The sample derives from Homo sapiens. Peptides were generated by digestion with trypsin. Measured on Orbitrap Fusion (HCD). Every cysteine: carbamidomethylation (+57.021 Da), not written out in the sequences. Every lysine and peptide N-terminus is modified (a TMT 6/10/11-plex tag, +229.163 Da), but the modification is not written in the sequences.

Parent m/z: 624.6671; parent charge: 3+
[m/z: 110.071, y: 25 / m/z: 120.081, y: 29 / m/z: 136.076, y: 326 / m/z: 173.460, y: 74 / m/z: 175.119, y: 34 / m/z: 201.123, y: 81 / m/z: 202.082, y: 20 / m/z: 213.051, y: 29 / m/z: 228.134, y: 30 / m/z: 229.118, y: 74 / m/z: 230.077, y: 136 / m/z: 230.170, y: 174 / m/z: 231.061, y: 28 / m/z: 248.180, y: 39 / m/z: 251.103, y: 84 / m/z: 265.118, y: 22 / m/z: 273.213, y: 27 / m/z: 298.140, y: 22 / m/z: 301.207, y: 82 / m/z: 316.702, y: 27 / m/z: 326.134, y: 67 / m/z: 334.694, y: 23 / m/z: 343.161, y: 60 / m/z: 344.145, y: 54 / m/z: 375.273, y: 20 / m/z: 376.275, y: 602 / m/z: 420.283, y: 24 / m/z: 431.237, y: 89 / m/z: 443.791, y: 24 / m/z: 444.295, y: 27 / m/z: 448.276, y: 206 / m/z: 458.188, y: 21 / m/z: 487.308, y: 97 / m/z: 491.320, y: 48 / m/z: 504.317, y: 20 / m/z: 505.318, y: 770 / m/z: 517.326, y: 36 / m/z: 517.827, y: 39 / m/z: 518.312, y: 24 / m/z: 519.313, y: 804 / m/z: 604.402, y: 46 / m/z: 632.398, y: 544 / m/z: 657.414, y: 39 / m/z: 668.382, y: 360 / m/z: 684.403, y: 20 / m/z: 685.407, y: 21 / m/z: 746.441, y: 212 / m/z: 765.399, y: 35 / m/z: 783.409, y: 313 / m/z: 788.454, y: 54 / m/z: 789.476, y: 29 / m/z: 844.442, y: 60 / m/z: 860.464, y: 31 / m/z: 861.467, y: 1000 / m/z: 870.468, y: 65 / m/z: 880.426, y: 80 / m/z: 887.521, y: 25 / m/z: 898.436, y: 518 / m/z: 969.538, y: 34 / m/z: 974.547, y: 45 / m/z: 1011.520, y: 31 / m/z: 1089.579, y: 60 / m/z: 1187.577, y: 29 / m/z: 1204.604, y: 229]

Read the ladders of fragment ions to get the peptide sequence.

At charge 3+, a precursor m/z of 624.6671 gives a neutral mass of 1870.979 Da.

Beginning at water plus a proton (19.018), read the y ions from the C-terminus:
y1 376.275: +357.257 = K(+229.16)
y2 505.318: +129.043 = E
y3 668.382: +163.064 = Y
y4 783.409: +115.027 = D
y5 898.436: +115.027 = D
y6 1011.520: +113.084 = L/I
Interval from the last y ion to the full peptide (MH+): 860.47 = an unresolved gap

b-ion series, N-terminus onward, starting at 1.007 (a proton):
b1 301.207: +300.200 = A with the terminal +229.16
b2 448.276: +147.069 = F
b3 519.313: +71.037 = A
b4 632.398: +113.085 = L/I
b5 746.441: +114.043 = N
b6 861.467: +115.026 = D
b7 974.547: +113.080 = L/I
b8 1089.579: +115.032 = D
b9 1204.604: +115.025 = D
MH+ - H2O - last b ion: 649.37 = an unresolved gap

AFALNDLDDYEK is the matched peptide, and its calculated mass is 1870.972 Da. These steps cannot tell L from I.

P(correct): 99%
Assigned peaks: 120.081: imm. F; 136.076: imm. Y; 201.123: int(DL-CO); 202.082: int(ND-CO); 228.134: int(LN); 229.118: int(DL); 230.077: int(ND); 230.170: tag ion; 231.061: int(DD); 273.213: a1; 301.207: b1; 334.694: y3++; 343.161: int(LND); 344.145: int(DLD); 376.275: y1; 420.283: a2; 448.276: b2; 458.188: int(NDLD); 487.308: y2-H2O; 491.320: a3; 505.318: y2; 519.313: b3; 604.402: a4; 632.398: b4; 668.382: y3; 746.441: b5; 765.399: y4-H2O; 783.409: y4; 844.442: b6-NH3; 861.467: b6; 880.426: y5-H2O; 898.436: y5; 974.547: b7; 1011.520: y6; 1089.579: b8; 1187.577: b9-NH3; 1204.604: b9